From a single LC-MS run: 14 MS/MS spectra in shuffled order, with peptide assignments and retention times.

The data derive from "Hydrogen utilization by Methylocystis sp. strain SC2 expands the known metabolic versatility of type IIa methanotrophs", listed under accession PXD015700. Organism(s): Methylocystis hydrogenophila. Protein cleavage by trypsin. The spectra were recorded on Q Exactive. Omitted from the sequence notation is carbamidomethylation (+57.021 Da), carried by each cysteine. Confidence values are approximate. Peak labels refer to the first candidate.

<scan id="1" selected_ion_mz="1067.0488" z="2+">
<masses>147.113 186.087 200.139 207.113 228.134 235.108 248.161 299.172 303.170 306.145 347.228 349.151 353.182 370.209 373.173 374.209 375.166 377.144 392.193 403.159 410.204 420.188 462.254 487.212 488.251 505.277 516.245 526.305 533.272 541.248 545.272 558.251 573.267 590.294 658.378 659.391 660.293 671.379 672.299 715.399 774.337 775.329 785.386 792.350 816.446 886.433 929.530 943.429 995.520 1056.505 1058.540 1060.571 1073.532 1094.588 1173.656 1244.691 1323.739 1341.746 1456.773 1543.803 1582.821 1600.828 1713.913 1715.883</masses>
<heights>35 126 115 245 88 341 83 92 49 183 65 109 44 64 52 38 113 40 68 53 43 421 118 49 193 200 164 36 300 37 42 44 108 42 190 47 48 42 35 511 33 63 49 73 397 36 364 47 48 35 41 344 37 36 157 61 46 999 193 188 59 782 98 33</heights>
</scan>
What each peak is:
147.11	y1
248.16	y2
347.23	y3
462.25	y4
658.38	y6
715.40	y7
816.45	y8
929.53	y9
1060.57	y10
1173.66	y11
1244.69	y12
1341.75	y13
671.38	y13++
1456.77	y14
1543.80	y15
1600.83	y16
1713.91	y17
235.11	b2
306.15	b3
420.19	b4
533.27	b5
590.29	b6
792.35	b8
1073.53	b11
1323.74	y13-H2O
1582.82	y16-H2O
403.16	b4-NH3
516.25	b5-NH3
573.27	b6-NH3
660.29	b7-NH3
774.34	b8-H2O
775.33	b8-NH3
1056.51	b11-NH3
207.11	a2
392.19	a4
505.28	a5
1058.54	parent-NH3++
186.09	internal AN
200.14	internal NI-CO
228.13	internal NI
299.17	internal ANI
349.15	internal YAN
373.17	internal IGSD
526.31	internal PALML
Possible peptides:
1) AYANIGSDPALMLTGPVDVTK, probability 99%
RT: 91.9 min

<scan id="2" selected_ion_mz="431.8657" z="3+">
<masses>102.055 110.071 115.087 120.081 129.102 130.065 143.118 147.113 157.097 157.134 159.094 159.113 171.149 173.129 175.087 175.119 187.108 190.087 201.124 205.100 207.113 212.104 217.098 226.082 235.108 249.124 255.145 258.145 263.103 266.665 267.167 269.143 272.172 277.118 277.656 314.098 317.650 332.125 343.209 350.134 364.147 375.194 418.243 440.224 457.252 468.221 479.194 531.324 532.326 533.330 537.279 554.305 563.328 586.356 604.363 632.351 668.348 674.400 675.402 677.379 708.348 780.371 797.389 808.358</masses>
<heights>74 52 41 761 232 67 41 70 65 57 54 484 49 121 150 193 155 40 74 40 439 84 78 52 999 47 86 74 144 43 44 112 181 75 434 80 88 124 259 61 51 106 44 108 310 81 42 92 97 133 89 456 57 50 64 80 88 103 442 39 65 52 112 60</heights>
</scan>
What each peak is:
175.12	y1
272.17	y2
343.21	y3
457.25	y4
554.31	y5
277.66	y5++
668.35	y6
797.39	y7
263.10	b2
350.13	b3
255.15	y2-NH3
440.22	y4-NH3
537.28	y5-NH3
269.14	y5-NH3++
780.37	y7-NH3
332.13	b3-H2O
479.19	b4-H2O
235.11	a2
212.10	internal NP
249.12	internal FE-CO
277.12	internal FE
102.06	E immonium
120.08	F immonium
Possible peptides:
1) DFSFENPNAPR, probability 99%
RT: 55.4 min

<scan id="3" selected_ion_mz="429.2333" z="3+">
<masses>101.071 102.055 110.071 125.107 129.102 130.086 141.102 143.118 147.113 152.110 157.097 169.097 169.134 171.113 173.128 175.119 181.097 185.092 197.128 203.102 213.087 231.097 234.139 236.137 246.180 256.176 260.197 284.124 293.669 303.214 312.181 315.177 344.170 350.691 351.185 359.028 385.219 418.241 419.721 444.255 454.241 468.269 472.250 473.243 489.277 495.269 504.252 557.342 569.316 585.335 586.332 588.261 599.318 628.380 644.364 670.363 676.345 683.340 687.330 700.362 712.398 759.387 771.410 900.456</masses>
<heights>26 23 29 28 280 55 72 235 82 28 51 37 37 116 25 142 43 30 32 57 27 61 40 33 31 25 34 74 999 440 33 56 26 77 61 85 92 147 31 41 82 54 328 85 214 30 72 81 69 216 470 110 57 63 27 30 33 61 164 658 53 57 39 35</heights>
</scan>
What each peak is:
147.11	y1
303.21	y2
152.11	y2++
418.24	y3
489.28	y4
586.33	y5
293.67	y5++
197.13	b2
700.36	b7
129.10	y1-H2O
130.09	y1-NH3
472.25	y4-NH3
236.14	y4-H2O++
169.13	a2
141.10	internal PA-CO
169.10	internal PA
185.09	internal PD-CO
213.09	internal PD
284.12	internal PDA
Possible peptides:
1) VPDAGFIPADRK, probability 98%
Likely also present: GVTEETTTGVHR (3+, m/z 429.55): b2 157.10, y1 175.12, y4 468.27, y5 569.32, y6 670.36, y7 771.41, y8 900.46
RT: 17.9 min

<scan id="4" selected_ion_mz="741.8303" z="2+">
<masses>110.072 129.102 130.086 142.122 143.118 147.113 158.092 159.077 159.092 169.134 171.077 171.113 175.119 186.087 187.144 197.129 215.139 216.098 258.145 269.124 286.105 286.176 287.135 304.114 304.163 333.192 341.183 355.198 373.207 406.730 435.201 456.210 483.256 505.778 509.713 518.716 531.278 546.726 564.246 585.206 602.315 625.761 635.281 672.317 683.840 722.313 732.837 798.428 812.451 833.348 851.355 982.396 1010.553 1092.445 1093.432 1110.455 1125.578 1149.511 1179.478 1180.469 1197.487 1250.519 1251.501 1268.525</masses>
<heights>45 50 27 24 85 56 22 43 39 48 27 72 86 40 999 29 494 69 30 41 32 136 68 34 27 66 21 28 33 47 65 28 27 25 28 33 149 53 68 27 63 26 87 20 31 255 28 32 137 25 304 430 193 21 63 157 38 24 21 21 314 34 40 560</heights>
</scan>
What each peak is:
175.12	y1
304.16	y2
435.20	y3
564.25	y4
635.28	y5
722.31	y6
851.36	y7
982.40	y8
1110.46	y9
1197.49	y10
1268.53	y11
215.14	b2
286.18	b3
373.21	b4
158.09	y1-NH3
287.14	y2-NH3
833.35	y7-H2O
1092.45	y9-H2O
1093.43	y9-NH3
546.73	y9-H2O++
1179.48	y10-H2O
1180.47	y10-NH3
1250.52	y11-H2O
1251.50	y11-NH3
625.76	y11-H2O++
197.13	b2-H2O
355.20	b4-H2O
483.26	b5-H2O
187.14	a2
159.08	internal AS
216.10	internal SQ
Possible peptides:
1) TIASQMESAEMER, probability 99%
Likely also present: GLSTDPTPIAPGETK (2+, m/z 742.38): y1 147.11, b2 171.11, b3 258.15, y5 531.28, y6 602.32, b7 672.32, y8 812.45, y10 1010.55, y11 1125.58
RT: 50.2 min

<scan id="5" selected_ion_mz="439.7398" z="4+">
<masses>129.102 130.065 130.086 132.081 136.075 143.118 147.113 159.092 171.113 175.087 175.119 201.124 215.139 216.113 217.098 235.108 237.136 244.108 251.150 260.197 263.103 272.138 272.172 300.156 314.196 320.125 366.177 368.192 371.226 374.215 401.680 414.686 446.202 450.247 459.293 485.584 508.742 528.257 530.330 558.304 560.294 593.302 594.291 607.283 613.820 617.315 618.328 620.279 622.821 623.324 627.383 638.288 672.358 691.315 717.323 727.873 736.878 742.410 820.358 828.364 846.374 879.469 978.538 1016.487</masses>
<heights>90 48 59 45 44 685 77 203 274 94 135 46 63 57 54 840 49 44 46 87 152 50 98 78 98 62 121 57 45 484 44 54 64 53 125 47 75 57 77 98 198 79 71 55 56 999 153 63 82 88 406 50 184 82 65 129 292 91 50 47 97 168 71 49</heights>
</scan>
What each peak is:
147.11	y1
260.20	y2
459.29	y4
530.33	y5
627.38	y6
314.20	y6++
742.41	y7
879.47	y8
978.54	y9
558.30	y10++
622.82	y11++
672.36	y12++
736.88	y13++
171.11	b2
129.10	y1-H2O
130.09	y1-NH3
371.23	y3-NH3
727.87	y13-H2O++
143.12	a2
300.16	internal GLE
366.18	internal VEH
368.19	internal PAAQ
623.32	y11++ isotope
Possible peptides:
1) IGLEVEHVHDPAAQLK, probability 99%
RT: 52.6 min

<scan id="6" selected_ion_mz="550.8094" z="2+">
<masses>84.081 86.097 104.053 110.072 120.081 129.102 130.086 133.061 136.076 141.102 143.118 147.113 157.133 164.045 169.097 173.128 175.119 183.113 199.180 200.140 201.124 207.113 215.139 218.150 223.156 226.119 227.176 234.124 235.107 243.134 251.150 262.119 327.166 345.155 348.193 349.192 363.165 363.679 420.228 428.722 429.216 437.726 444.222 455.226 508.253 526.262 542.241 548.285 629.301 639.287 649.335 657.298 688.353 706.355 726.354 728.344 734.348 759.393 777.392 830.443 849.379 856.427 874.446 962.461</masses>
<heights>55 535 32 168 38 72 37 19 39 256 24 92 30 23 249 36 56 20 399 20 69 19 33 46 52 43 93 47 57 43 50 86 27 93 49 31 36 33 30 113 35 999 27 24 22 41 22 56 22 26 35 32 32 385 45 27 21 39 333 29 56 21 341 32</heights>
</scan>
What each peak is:
147.11	y1
218.15	y2
349.19	y3
420.23	y4
548.29	y6
649.34	y7
706.36	y8
777.39	y9
874.45	y10
437.73	y10++
227.18	b2
129.10	y1-H2O
130.09	y1-NH3
200.14	y2-H2O
201.12	y2-NH3
856.43	y10-H2O
428.72	y10-H2O++
429.22	y10-NH3++
199.18	a2
141.10	internal PA-CO
169.10	internal PA
226.12	internal PAG
327.17	internal PAGT
455.23	internal PAGTGA
84.08	K-NH3 immonium
86.10	L/I immonium
104.05	M immonium
Possible peptides:
1) LIPAGTGAAMAK, probability 99%
RT: 41.4 min

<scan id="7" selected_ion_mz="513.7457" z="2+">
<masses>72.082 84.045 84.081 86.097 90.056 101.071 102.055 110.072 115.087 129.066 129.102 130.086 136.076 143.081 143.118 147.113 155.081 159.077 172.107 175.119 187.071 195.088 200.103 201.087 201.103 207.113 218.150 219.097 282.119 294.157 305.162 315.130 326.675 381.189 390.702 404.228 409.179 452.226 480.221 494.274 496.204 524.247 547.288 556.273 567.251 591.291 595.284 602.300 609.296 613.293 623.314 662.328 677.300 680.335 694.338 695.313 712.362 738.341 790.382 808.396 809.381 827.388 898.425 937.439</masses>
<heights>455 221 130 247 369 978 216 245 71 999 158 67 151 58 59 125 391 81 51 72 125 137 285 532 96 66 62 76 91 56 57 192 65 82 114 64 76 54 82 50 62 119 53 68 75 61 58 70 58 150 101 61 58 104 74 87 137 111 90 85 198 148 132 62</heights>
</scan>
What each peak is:
90.06	y1
219.10	y2
556.27	y5
613.29	y6
712.36	y7
827.39	y8
898.43	y9
129.07	b2
200.10	b3
315.13	b4
695.31	b8
808.40	b9
937.44	b10
201.09	y2-H2O
595.28	y6-H2O
809.38	y8-H2O
677.30	b8-H2O
790.38	b9-H2O
101.07	a2
172.11	a3
115.09	internal AA-CO
143.08	internal AA
159.08	internal AD-CO
187.07	internal AD
195.09	internal GH
282.12	internal GHS
294.16	internal VGH
381.19	internal VGHS
72.08	V immonium
84.05	E-H2O immonium
86.10	L/I immonium
102.06	E immonium
110.07	H immonium
Possible peptides:
1) GAADVGHSLEA, probability 99%
RT: 33.0 min

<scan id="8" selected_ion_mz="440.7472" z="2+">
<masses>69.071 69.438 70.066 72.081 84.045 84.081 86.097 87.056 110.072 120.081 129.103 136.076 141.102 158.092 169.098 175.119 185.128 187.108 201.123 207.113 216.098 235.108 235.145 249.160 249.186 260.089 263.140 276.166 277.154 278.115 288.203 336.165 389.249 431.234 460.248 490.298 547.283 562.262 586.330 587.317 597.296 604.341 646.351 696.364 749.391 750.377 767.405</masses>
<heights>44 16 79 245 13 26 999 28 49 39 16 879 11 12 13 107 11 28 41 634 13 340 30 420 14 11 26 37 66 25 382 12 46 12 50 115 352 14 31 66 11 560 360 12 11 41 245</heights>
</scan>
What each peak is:
175.12	y1
276.17	y2
389.25	y3
490.30	y4
604.34	y5
767.41	y6
277.15	b2
158.09	y1-NH3
586.33	y5-H2O
749.39	y6-H2O
750.38	y6-NH3
587.32	b5-H2O
249.16	a2
216.10	internal NT
278.12	internal YN
86.10	L/I immonium
87.06	N immonium
136.08	Y immonium
Possible peptides:
1) IYNTLTR, probability 99%
RT: 30.0 min

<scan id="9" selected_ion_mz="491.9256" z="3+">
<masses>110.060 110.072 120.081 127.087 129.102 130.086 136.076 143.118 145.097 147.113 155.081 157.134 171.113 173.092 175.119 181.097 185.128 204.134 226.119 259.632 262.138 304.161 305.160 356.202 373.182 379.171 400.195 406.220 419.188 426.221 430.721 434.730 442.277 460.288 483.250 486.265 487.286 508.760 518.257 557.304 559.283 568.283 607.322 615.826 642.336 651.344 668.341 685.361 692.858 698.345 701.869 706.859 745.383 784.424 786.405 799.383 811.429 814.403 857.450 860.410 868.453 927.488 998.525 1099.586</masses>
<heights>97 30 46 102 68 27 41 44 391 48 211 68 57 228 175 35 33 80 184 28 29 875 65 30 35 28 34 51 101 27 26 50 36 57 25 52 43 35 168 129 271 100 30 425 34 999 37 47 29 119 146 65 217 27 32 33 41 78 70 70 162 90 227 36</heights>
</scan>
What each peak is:
175.12	y1
304.16	y2
419.19	y3
518.26	y4
259.63	y4++
745.38	y7
860.41	y8
508.76	y9++
559.28	y10++
615.83	y11++
651.34	y12++
701.87	y13++
173.09	b2
786.41	b8
857.45	b9
642.34	y12-H2O++
692.86	y13-H2O++
155.08	b2-H2O
226.12	b3-H2O
145.10	a2
143.12	internal AV-CO
157.13	internal AL-CO
171.11	internal AV
185.13	internal AL
373.18	internal TRD
400.20	internal RDGA
442.28	internal ALTR
486.27	internal LTRD
Possible peptides:
1) ATALTRDGAVVDER, probability 99%
RT: 30.5 min

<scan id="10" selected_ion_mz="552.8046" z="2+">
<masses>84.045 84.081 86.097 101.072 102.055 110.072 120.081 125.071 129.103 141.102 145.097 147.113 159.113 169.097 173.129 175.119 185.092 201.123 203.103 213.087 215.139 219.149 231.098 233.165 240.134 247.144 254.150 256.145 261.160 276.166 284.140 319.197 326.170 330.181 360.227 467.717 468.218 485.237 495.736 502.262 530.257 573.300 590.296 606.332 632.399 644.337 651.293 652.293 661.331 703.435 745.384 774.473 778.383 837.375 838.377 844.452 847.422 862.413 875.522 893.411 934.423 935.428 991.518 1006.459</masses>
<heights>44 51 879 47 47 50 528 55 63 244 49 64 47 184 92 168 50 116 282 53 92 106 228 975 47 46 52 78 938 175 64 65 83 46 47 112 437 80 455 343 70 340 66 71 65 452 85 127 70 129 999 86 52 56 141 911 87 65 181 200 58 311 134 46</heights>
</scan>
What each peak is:
175.12	y1
276.17	y2
502.26	y4
573.30	y5
644.34	y6
745.38	y7
844.45	y8
991.52	y9
261.16	b2
360.23	b3
485.24	y4-NH3
233.17	a2
141.10	internal AP-CO
169.10	internal AP
173.13	internal VT-CO
201.12	internal VT
203.10	internal ET-CO
213.09	internal ET-H2O
219.15	internal FV-CO
231.10	internal ET
240.13	internal AAP
247.14	internal FV
84.05	E-H2O immonium
86.10	L/I immonium
102.06	E immonium
120.08	F immonium
Possible peptides:
1) IFVTAAPETR, probability 99%
RT: 46.2 min

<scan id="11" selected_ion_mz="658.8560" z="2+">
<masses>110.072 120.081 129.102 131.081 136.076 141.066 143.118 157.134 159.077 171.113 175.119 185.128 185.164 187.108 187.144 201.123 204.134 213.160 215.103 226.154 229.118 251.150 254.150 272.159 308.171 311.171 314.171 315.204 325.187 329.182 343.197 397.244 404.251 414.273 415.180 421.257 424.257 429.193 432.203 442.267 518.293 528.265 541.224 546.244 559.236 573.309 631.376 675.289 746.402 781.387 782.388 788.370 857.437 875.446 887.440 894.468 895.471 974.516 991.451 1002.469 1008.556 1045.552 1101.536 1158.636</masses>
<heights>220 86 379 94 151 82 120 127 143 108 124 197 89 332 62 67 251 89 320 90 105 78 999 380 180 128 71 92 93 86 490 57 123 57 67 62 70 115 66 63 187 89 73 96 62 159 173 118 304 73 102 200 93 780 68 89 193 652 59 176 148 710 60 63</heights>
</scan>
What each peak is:
204.13	y2
404.25	y4
518.29	y5
631.38	y6
746.40	y7
875.45	y8
974.52	y9
1045.55	y10
1158.64	y11
159.08	b2
272.16	b3
343.20	b4
442.27	b5
187.11	y2-NH3
857.44	y8-H2O
141.07	b2-H2O
254.15	b3-H2O
325.19	b4-H2O
424.26	b5-H2O
131.08	a2
315.20	a4
414.27	a5
143.12	internal AV-CO
157.13	internal IA-CO
171.11	internal AV
185.13	internal IA
201.12	internal SL
229.12	internal VE
415.18	internal AVED
Possible peptides:
1) GTIAVEDINSLKG, probability 99%
RT: 62.2 min

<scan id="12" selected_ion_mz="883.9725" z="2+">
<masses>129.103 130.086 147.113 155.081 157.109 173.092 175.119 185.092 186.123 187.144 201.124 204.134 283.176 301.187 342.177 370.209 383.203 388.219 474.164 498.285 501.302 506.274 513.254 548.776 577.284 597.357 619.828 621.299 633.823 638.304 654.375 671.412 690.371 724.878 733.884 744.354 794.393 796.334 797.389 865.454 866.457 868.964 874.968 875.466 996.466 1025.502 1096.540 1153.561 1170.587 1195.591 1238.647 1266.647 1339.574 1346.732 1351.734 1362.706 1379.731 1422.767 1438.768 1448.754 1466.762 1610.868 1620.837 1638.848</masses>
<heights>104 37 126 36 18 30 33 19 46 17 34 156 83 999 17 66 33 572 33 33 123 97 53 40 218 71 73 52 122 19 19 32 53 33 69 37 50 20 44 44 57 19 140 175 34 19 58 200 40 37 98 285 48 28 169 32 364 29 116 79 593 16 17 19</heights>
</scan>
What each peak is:
147.11	y1
204.13	y2
301.19	y3
388.22	y4
501.30	y5
671.41	y7
1170.59	y12
498.29	b4
597.36	b5
654.38	b6
1025.50	b9
513.25	b9++
1096.54	b10
548.78	b10++
1153.56	b11
577.28	b11++
1266.65	b12
633.82	b12++
1379.73	b13
690.37	b13++
1466.76	b14
733.88	b14++
1620.84	b16
129.10	y1-H2O
130.09	y1-NH3
186.12	y2-H2O
283.18	y3-H2O
370.21	y4-H2O
1362.71	b13-NH3
1448.75	b14-H2O
724.88	b14-H2O++
1238.65	a12
1351.73	a13
1438.77	a14
874.97	parent-H2O++
875.47	parent-NH3++
155.08	internal GP
185.09	internal SP
201.12	internal IS
Possible peptides:
1) RPMLVGPNCAGIISPGK, probability 99%
RT: 60.3 min

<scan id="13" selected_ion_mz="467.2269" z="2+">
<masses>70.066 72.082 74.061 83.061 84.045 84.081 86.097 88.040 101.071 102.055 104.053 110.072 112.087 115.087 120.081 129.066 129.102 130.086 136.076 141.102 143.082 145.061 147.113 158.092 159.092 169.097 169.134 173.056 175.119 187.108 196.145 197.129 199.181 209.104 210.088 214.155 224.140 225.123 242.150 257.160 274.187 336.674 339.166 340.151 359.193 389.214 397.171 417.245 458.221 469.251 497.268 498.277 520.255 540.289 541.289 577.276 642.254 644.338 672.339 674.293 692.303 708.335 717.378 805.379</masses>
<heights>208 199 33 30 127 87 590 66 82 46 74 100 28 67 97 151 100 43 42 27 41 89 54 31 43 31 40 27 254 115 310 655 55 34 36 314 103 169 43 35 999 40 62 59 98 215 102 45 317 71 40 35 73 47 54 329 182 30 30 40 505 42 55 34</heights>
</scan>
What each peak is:
175.12	y1
274.19	y2
389.21	y3
520.26	y4
577.28	y5
692.30	y6
242.15	b2
158.09	y1-NH3
257.16	y2-NH3
674.29	y6-H2O
224.14	b2-H2O
225.12	b2-NH3
339.17	b3-H2O
340.15	b3-NH3
397.17	b4-NH3
642.25	b6-H2O
101.07	a1
214.16	a2
458.22	parent-H2O++
145.06	internal DG-CO
173.06	internal DG
72.08	V immonium
84.05	Q-NH3 immonium
86.10	L/I immonium
88.04	D immonium
104.05	M immonium
112.09	R-NH3 immonium
Possible peptides:
1) QIDGMDVR, probability 99%
RT: 33.9 min

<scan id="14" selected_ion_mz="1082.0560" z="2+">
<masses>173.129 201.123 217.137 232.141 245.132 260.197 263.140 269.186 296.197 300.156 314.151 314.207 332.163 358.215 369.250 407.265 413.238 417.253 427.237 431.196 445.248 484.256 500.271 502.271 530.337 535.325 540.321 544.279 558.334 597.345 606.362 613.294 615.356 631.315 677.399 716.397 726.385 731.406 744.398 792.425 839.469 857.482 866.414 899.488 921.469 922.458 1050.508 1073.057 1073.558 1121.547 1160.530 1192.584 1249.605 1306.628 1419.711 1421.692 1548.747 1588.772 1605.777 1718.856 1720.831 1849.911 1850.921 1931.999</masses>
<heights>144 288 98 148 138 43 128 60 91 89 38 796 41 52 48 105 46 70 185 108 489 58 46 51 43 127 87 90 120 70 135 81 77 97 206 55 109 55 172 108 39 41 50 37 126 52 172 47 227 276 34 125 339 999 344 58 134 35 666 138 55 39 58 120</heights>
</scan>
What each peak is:
260.20	y2
407.27	y3
535.33	y4
606.36	y5
677.40	y6
792.43	y7
921.47	y8
1050.51	y9
1121.55	y10
1192.58	y11
1249.61	y12
1306.63	y13
1419.71	y14
1548.75	y15
1605.78	y16
1718.86	y17
1849.91	y18
201.12	b2
314.21	b3
445.25	b4
558.33	b5
615.36	b6
744.40	b7
857.48	b8
296.20	b3-H2O
427.24	b4-H2O
540.32	b5-H2O
597.35	b6-H2O
726.39	b7-H2O
839.47	b8-H2O
173.13	a2
417.25	a4
530.34	a5
716.40	a7
1073.06	parent-H2O++
217.14	internal IM-CO
245.13	internal IM
300.16	internal IGE
358.22	internal IIM
413.24	internal IGEI
431.20	internal MIGE
1850.92	y18 isotope
Possible peptides:
1) SIIMIGEIGGAAEEDAAQFLK, probability 99%
RT: 118.3 min